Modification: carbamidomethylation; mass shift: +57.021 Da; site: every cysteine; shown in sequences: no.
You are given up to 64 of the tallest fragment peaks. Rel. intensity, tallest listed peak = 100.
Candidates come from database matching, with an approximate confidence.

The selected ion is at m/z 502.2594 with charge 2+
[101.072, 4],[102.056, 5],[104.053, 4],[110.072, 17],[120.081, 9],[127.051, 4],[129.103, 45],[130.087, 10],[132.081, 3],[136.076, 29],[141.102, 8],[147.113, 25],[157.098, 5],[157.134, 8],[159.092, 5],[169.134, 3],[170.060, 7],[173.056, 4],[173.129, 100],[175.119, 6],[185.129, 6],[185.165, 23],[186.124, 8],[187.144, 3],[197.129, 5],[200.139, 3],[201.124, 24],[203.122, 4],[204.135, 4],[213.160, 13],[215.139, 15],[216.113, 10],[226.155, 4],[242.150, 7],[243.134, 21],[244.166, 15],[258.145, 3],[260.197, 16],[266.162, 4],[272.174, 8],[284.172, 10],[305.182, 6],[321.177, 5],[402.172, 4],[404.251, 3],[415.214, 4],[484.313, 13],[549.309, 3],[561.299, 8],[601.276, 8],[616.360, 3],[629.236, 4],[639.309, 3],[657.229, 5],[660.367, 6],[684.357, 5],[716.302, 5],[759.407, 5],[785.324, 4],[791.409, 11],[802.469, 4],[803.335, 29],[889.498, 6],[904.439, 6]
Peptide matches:
1. VGYSYLSSK, firm, 98%
Error: +2.0 ppm
Matched intensity: 20%
Bond coverage: 5 of 8
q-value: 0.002
Protein: Dolichyl-diphosphooligosaccharide--protein glycosyltransferase 48 kDa subunit (LOC116293889, A0A6P8HLG9)
Position in protein: 381-389
Stretches of unproven order: S4-L6
Identified fragments: 129.103 = a2, 136.076 = imm Y, 147.113 = y1, 130.087 = y1-NH3, 904.439 = y8, 684.357 = y6, 157.098 = b2, 321.177 = y3

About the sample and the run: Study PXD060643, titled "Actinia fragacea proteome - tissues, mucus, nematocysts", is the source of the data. Material from Actinia fragacea was analysed. The proteins had been digested by trypsin. How were the spectra acquired? On Q Exactive HF, using HCD.